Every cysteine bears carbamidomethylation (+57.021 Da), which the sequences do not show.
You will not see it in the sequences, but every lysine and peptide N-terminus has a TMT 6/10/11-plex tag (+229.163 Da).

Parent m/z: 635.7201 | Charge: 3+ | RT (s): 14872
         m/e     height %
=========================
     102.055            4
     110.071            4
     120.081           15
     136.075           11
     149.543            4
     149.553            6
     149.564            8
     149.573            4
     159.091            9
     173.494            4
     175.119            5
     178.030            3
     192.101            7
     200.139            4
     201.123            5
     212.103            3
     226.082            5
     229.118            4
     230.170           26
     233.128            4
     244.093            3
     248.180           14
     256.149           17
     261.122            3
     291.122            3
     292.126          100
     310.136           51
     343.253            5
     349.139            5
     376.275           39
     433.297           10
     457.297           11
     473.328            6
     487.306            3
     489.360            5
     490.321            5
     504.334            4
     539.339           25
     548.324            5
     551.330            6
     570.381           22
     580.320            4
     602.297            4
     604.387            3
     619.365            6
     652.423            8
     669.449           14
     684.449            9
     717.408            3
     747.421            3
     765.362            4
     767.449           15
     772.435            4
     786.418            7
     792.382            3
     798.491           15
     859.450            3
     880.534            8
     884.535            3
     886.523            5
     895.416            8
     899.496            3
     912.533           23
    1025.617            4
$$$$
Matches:
1. NLLVENIIDIYK [0.98]
Modifications: only the fixed ones; Chemical formula: C83[13C]8H151N17[15N]2O24; Calculated monoisotopic mass: 1904.1388 Da; Matched intensity: 36%; Precursor neutral mass: 1904.138 Da
Assignments:
mz,ion
376.275,y1
539.339,y2
652.423,y3
767.449,y4
880.534,y5
457.297,b2
570.381,b3
669.449,b4
798.491,b5
912.533,b6
1025.617,b7
884.535,a6
102.055,immonium E
136.075,immonium Y
230.170,whole tag

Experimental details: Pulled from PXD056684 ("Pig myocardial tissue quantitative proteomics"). Organism: Sus scrofa domesticus. Conditions of this sample: strain: Large White; material: myocardial tissue. Proteins were subjected to digestion with trypsin. The instrument was Orbitrap Fusion, and the fragmentation method was HCD.